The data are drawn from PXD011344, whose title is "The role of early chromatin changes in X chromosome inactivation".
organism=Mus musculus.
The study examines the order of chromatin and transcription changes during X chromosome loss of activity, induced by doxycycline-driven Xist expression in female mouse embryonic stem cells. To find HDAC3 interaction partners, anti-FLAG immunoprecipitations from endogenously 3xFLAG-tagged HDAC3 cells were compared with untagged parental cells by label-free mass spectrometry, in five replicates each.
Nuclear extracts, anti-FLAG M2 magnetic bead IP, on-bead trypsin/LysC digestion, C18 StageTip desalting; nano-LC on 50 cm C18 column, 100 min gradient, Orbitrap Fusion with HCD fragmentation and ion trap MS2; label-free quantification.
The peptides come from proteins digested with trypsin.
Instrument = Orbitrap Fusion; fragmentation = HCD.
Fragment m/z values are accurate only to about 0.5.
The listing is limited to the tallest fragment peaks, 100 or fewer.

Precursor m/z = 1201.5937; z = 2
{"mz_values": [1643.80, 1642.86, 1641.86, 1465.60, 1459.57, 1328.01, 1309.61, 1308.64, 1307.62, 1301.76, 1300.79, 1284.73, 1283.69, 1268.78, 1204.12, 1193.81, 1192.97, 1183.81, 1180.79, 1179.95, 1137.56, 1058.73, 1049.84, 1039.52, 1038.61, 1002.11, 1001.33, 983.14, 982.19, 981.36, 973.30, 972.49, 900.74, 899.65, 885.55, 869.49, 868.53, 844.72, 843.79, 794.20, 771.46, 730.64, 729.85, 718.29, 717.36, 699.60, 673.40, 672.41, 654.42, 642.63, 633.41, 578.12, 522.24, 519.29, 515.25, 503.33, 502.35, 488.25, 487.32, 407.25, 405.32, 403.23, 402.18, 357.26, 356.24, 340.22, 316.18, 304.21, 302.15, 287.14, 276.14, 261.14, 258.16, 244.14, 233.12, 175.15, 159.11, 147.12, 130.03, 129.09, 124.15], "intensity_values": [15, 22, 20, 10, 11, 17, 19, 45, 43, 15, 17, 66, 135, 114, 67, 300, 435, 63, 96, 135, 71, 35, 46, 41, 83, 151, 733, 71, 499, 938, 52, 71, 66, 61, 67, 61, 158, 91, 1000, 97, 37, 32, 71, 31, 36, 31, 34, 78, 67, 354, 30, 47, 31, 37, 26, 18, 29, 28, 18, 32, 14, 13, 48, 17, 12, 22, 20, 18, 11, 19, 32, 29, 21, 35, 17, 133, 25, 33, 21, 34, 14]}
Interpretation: SAQDLSDVSTDEVGIPLRNTER (confidence 99%)
Mods: none; Monoisotopic mass: 2401.1721 Da; Share of listed intensity explained: 48%; Bond coverage: 11 of 21; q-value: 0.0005; Protein match: Sorbin and SH3 domain-containing protein 1 (Sorbs1, Q62417); Species: Mus musculus; Measured neutral mass: 2401.173 Da
Peak assignments:
y1: 175.15
y2: 304.21
y3: 405.32
y4: 519.29
y11: 1283.69
y11(2+): 642.63
y14(2+): 794.20
y15(2+): 843.79
y18(2+): 1001.33
y19(2+): 1058.73
b2: 159.11
b4: 402.18
b5: 515.25
b7: 717.36
y4-NH3: 502.35
y6-NH3: 771.46
y7-NH3: 868.53
y9-NH3: 1038.61
y10-NH3: 1137.56
p-H2O(2+): 1192.97
b4 isotope: 403.23
y7-NH3 isotope: 869.49
y9-NH3 isotope: 1039.52
y11 isotope: 1284.73